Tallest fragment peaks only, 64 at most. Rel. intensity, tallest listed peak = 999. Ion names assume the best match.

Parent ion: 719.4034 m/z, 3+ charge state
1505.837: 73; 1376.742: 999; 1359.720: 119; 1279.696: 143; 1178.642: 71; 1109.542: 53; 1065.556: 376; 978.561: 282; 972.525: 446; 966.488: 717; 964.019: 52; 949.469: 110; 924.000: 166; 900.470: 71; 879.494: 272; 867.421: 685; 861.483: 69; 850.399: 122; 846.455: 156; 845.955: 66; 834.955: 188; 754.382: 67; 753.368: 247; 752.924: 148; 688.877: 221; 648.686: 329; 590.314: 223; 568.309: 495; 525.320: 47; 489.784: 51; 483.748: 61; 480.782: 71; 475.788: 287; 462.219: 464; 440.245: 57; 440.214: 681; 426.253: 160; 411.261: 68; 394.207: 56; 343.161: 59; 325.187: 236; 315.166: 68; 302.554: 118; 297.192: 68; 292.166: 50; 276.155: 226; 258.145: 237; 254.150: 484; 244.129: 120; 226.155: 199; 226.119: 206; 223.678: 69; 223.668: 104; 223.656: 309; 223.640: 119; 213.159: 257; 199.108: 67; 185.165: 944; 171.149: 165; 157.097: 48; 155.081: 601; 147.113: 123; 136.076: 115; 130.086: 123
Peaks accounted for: y1-NH3+ at 130.086 | Y immonium at 136.076 | y1+ at 147.113 | int(PG) at 155.081 | int(GV) at 157.097 | a2+ at 185.165 | int(PT) at 199.108 | b2+ at 213.159 | int(KP) at 226.155 | int(DK) at 244.129 | int(PGV) at 254.150 | y2-H2O+ at 258.145 | y2+ at 276.155 | int(YK) at 292.166 | int(ADK) at 315.166 | int(PGVA) at 325.187 | int(GVAD) at 343.161 | int(PTIV) at 411.261 | int(PGVAD) at 440.214 | y4+ at 462.219 | b10-H2O++ at 480.782 | y8++ at 483.748 | b10++ at 489.784 | int(PGVADK) at 568.309 | y5+ at 590.314 | y18+++ at 648.686 | y12++ at 688.877 | y13++ at 752.924 | y15++ at 845.955 | y7-NH3+ at 850.399 | y7+ at 867.421 | y17++ at 924.000 | y8-NH3+ at 949.469 | y18-NH3++ at 964.019 | y8+ at 966.488 | y18++ at 972.525 | b10+ at 978.561 | y9+ at 1065.556 | y10+ at 1178.642 | y11+ at 1279.696 | y12-NH3+ at 1359.720 | y12+ at 1376.742
Hits:
1. VIPGVADKPTIVVNYKGEEK (99%)
Taxon: Cajanus cajan
Residues whose order the peaks leave open: V1-I2, G4-V5, A6-D7, N14-Y15, G17-E18

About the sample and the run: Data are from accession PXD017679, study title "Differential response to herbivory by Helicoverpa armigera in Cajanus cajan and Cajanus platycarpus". The sample was obtained from Cajanus cajan. Sample details: material: leaf. Peptides were generated by digestion with trypsin. These spectra were measured on Q Exactive HF.